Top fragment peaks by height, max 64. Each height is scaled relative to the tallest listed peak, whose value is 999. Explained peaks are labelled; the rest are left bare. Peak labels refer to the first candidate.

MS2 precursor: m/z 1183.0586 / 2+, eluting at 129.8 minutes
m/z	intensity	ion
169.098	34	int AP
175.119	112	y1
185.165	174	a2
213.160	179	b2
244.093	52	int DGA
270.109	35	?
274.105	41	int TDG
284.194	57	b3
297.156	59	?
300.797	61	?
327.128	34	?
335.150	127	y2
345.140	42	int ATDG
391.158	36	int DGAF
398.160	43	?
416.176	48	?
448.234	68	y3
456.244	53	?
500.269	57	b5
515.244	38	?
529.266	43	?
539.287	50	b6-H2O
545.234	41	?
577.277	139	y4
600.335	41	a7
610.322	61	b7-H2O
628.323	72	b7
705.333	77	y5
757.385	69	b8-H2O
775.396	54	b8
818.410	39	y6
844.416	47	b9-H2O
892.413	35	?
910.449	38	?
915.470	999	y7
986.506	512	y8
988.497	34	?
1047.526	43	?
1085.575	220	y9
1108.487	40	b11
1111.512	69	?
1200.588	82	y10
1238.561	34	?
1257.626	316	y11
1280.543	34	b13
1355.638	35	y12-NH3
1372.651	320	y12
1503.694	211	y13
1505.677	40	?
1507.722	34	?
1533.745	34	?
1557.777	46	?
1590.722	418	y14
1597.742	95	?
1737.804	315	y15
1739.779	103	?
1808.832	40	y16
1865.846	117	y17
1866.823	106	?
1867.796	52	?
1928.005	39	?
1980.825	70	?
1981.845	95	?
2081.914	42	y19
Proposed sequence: LVATDGAFSMDGDVAPLQEIC(cam)R (prob. 99%)
Formula: C100H161N27O35S2
Calculated mass: 2364.1090 Da
Error: -2.7 ppm
Explained intensity: 79%
Bond coverage: 19 of 21
Source protein: Glycine C-acetyltransferase (Gcat, A0A0G2K2Q2)
Taxon: Rattus norvegicus
Measured neutral mass: 2364.103 Da
Residues the ladder does not order: L1-V2, T4-D5

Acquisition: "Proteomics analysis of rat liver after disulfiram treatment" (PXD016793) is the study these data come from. Organism(s): Rattus norvegicus. Proteins were proteolysed with trypsin. Peptides were fragmented with HCD and the spectra were recorded on Q Exactive.